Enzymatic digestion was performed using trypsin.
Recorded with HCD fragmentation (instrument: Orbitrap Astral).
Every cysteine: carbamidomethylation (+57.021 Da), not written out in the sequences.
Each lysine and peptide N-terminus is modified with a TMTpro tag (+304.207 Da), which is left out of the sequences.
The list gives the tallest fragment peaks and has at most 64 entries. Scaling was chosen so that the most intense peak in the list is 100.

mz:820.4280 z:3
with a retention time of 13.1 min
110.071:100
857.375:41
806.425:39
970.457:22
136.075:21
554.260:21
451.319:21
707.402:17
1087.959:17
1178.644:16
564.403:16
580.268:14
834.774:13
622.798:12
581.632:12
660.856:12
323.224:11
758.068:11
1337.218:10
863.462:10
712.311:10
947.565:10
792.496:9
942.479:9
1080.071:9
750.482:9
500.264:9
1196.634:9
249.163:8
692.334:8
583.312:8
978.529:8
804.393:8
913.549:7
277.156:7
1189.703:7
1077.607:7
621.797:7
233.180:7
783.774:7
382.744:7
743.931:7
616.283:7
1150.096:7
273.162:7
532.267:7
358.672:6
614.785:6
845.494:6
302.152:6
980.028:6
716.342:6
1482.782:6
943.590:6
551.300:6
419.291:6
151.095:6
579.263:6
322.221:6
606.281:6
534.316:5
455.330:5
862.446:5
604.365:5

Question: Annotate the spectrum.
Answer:
451.319  y(1)
564.403  y(2)
750.482  y(3)
913.549  y(4)
1189.703  y(6)
580.268  b(2)
857.375  b(4)
970.457  b(5)
554.260  b(6)^2
692.334  b(8)^2
110.071  Imm-H
136.075  Imm-Y

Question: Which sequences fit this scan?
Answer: CDYNIHYLYYWLK
Match probability: 99%
Other possibilities: none close

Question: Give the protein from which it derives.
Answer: Leucine-rich repeat-containing protein 17 (LRRC17, Q8N6Y2), residues 354 to 366.